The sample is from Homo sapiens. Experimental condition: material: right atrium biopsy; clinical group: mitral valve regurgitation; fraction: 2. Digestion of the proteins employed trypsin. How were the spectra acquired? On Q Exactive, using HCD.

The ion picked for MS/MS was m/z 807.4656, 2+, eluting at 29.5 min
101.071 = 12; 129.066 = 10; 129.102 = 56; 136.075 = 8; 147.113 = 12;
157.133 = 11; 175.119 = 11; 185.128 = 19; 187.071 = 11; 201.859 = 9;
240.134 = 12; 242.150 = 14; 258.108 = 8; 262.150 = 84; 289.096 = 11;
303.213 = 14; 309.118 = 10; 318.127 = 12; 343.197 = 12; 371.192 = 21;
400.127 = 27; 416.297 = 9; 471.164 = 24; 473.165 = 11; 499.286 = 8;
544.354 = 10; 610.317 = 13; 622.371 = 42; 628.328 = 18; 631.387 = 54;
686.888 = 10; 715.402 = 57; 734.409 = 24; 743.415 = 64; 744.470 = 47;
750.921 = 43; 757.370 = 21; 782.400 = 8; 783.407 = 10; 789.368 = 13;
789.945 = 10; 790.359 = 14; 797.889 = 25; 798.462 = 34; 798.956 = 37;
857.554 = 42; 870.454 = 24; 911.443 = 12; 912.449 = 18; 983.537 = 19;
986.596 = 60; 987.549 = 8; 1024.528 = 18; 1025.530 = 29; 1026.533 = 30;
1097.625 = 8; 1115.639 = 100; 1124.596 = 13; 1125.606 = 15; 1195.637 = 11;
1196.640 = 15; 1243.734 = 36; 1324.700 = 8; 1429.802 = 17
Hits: {"LAGEKEELLSQIRK": "99%"}
Modified residues: none
Precursor mass error: +1.1 ppm
Protein match: Leucine-rich repeat flightless-interacting protein 2 (LRRFIP2, Q9Y608)
Position in protein: 573-586
Neutral mass: 1612.917 Da
Annotated peaks:
101.071 = 12 [Imm-Q]; 129.066 = 10 [internal AG]; 129.102 = 56 [y1-H2O]; 136.075 = 8 [n/a]; 147.113 = 12 [y1];
157.133 = 11 [a2]; 175.119 = 11 [n/a]; 185.128 = 19 [b2]; 187.071 = 11 [internal GE]; 201.859 = 9 [n/a];
240.134 = 12 [n/a]; 242.150 = 14 [b3]; 258.108 = 8 [internal AGE]; 262.150 = 84 [n/a]; 289.096 = 11 [n/a];
303.213 = 14 [y2]; 309.118 = 10 [n/a]; 318.127 = 12 [n/a]; 343.197 = 12 [a4]; 371.192 = 21 [b4];
400.127 = 27 [n/a]; 416.297 = 9 [y3]; 471.164 = 24 [n/a]; 473.165 = 11 [n/a]; 499.286 = 8 [b5];
544.354 = 10 [y4]; 610.317 = 13 [b6-H2O]; 622.371 = 42 [y10^2]; 628.328 = 18 [b6]; 631.387 = 54 [y5];
686.888 = 10 [y11^2]; 715.402 = 57 [y12^2]; 734.409 = 24 [b13^2]; 743.415 = 64 [n/a]; 744.470 = 47 [y6];
750.921 = 43 [y13^2]; 757.370 = 21 [b7]; 782.400 = 8 [n/a]; 783.407 = 10 [n/a]; 789.368 = 13 [n/a];
789.945 = 10 [n/a]; 790.359 = 14 [n/a]; 797.889 = 25 [n/a]; 798.462 = 34 [precursor-H2O^2]; 798.956 = 37 [precursor-NH3^2];
857.554 = 42 [y7]; 870.454 = 24 [b8]; 911.443 = 12 [n/a]; 912.449 = 18 [n/a]; 983.537 = 19 [b9];
986.596 = 60 [y8]; 987.549 = 8 [n/a]; 1024.528 = 18 [n/a]; 1025.530 = 29 [n/a]; 1026.533 = 30 [n/a];
1097.625 = 8 [y9-H2O]; 1115.639 = 100 [y9]; 1124.596 = 13 [n/a]; 1125.606 = 15 [n/a]; 1195.637 = 11 [n/a];
1196.640 = 15 [n/a]; 1243.734 = 36 [y10]; 1324.700 = 8 [n/a]; 1429.802 = 17 [y12]